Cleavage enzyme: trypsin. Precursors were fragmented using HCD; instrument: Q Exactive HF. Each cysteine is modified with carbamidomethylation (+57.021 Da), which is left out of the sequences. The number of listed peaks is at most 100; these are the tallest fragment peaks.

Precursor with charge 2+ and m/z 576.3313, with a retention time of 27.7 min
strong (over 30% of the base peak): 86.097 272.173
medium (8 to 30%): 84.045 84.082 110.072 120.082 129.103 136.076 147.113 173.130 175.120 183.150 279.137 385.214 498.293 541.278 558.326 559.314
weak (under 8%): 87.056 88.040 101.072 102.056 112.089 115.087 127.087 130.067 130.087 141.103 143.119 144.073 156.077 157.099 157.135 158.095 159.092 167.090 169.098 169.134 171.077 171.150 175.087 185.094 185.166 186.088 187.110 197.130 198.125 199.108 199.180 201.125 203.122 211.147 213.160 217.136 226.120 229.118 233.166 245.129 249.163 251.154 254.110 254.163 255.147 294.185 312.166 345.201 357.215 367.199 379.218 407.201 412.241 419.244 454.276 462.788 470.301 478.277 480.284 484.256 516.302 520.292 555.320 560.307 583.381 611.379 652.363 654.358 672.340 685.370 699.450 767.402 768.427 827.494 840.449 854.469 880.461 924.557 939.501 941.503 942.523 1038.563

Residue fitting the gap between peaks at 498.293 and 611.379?
A residue mass of 113.084, that of leucine or isoleucine (L/I), matches the observed gap of 113.086.

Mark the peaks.
86.097 L/I immonium
88.040 D immonium
112.089 R-NH3 immonium
157.099 internal PS-CO
158.095 y1-NH3
173.130 internal SL-CO
175.120 y1
183.150 a2
185.094 internal PS
201.125 internal SL
211.147 b2
254.163 y2-H2O
255.147 y2-NH3
272.173 y2
357.215 a4
367.199 b4-H2O
385.214 b4
470.301 a5
480.284 b5-H2O
484.256 y4
498.293 b5
541.278 y5
555.320 internal PSSLLG
583.381 a6
611.379 b6
654.358 y6
854.469 y8
880.461 b9
941.503 y9
1038.563 y10

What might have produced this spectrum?
LPSSLLGPDPR
Probability: 99%
Could also be: -

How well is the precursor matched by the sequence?
We calculate m/z 576.3246, so the error is +11.6 ppm.

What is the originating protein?
LEM domain-containing protein 2 (LEMD2, Q8NC56), residues 172 to 182.

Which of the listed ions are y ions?
y1, y2, y4, y5, y6, y8, y9 and y10.